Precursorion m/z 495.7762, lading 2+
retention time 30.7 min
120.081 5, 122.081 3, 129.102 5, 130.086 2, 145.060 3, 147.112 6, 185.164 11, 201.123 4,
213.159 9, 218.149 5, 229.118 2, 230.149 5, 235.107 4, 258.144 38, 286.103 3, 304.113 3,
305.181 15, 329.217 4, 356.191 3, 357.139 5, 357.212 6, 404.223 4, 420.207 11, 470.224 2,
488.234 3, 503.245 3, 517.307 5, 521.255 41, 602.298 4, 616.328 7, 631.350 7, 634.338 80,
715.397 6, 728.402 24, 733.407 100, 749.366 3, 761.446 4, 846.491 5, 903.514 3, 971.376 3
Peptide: SGIVLTDSAK
Certainty: 99%
Lower-ranked matches: -
Mods: none
Chemical formula: C42H75N11O16
Matched intensity: 82%
Residues whose order the peaks leave open: none
Labelled peaks: y1-H2O at 129.10, y1-NH3 at 130.09, b2 at 145.06, y1 at 147.11, IV-CO internal at 185.16, y2-NH3 at 201.12, IV internal at 213.16, y2 at 218.15, a3 at 230.15, b3 at 258.14, TDS-H2O internal at 286.10, TDS internal at 304.11, y3 at 305.18, a4 at 329.22, b4 at 357.21, y4 at 420.21, y5-H2O at 503.25, y5 at 521.26, y6-H2O at 616.33, y6 at 634.34, y7-H2O at 715.40, y7 at 733.41, y8 at 846.49, y9 at 903.51

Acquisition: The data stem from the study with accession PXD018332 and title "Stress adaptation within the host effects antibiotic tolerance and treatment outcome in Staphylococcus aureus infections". Species of origin: Staphylococcus aureus. Proteolytic enzyme: trypsin. Tandem mass spectra were obtained on Q Exactive.